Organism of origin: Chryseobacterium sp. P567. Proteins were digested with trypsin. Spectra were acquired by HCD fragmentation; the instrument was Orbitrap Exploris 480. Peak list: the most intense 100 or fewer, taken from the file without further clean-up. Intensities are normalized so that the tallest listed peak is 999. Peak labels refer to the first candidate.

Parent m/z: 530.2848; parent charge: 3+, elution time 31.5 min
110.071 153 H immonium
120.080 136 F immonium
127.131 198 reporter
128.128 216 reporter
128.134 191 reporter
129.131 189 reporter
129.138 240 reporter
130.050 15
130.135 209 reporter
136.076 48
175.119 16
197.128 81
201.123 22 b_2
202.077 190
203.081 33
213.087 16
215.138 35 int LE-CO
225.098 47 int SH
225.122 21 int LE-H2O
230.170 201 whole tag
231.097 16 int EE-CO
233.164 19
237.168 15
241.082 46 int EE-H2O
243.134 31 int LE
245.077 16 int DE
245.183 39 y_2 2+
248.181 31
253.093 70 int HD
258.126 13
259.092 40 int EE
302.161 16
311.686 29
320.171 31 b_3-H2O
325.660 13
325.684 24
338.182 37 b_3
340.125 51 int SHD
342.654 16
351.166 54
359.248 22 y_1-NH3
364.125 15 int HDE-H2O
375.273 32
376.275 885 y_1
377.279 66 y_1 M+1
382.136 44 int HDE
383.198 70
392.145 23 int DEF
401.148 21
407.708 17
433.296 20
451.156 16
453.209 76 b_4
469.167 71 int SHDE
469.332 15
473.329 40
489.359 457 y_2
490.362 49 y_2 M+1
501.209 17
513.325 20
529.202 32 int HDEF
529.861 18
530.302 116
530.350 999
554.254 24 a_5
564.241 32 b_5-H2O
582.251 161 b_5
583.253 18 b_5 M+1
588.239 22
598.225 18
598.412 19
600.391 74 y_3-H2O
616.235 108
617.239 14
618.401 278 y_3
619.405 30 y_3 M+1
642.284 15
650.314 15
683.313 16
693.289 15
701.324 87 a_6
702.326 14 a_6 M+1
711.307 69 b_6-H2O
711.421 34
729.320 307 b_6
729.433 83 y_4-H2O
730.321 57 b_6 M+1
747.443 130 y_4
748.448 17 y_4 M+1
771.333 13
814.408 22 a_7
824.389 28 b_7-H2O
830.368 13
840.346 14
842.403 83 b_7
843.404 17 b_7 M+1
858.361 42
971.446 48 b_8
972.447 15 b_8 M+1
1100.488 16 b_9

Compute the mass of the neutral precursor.
Take the m/z, subtract 1.00728, multiply what remains by 3, and you get 1587.833 Da.

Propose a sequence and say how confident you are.
ISHDEFLEELK[TMT6plex]
Certainty: secure, 99%
Other possibilities: none